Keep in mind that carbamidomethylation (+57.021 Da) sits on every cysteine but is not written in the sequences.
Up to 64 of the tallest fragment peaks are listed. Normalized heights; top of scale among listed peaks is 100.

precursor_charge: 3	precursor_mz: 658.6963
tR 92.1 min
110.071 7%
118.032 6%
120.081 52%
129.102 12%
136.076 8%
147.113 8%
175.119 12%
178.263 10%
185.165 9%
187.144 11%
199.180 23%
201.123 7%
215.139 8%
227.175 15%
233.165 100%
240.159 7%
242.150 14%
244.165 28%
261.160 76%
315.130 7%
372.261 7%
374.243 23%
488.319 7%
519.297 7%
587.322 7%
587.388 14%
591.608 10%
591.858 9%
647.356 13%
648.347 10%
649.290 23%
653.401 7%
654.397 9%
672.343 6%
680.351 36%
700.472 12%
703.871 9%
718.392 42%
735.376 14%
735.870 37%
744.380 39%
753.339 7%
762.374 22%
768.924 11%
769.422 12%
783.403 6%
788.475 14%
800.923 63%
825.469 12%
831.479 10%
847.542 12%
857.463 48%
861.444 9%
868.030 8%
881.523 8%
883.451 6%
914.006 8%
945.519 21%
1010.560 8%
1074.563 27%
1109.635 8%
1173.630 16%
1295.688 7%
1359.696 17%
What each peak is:
* 147.11 = y1
* 244.17 = y2
* 372.26 = y3
* 519.30 = y4
* 647.36 = y5
* 718.39 = y6
* 831.48 = y7
* 945.52 = y8
* 1074.56 = y9
* 1173.63 = y10
* 587.32 = y10(2+)
* 1359.70 = y12
* 680.35 = y12(2+)
* 744.38 = y13(2+)
* 800.92 = y14(2+)
* 857.46 = y15(2+)
* 914.01 = y16(2+)
* 261.16 = b2
* 374.24 = b3
* 129.10 = y1-H2O
* 881.52 = y8-CH4SO
* 1010.56 = y9-CH4SO
* 1109.64 = y10-CH4SO
* 1295.69 = y12-CH4SO
* 735.38 = y13-H2O(2+)
* 735.87 = y13-NH3(2+)
* 768.92 = y14-CH4SO(2+)
* 825.47 = y15-CH4SO(2+)
* 654.40 = b6-H2O
* 233.17 = a2
* 199.18 = int(LI-CO)
* 227.18 = int(LI)
* 242.15 = int(LQ)
* 315.13 = int(QGE)
* 120.08 = imm. F
* 769.42 = y14-CH4SO(2+) 13C
Best candidate: FLILQGEVENIAQM[Oxidation]KPK (confidence 0.99)
Formula: C89H148N22O26S | Precursor mass error: +0.8 ppm | Matched intensity: 75% | Bond coverage: 15 of 16 | Taxon: Saccharomyces cerevisiae | Precursor neutral mass: 1973.067 Da | Stretches of unproven order: G6-E7

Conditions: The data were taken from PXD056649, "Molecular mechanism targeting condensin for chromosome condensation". Organism: Saccharomyces cerevisiae. Sample conditions: material: recombinant full-length Sgo1 with condensin holo-complex; treatment: BS3 crosslinking; extract: gel band, GluC then trypsin digest. Proteins were proteolysed with trypsin. The data come from Orbitrap Fusion Lumos.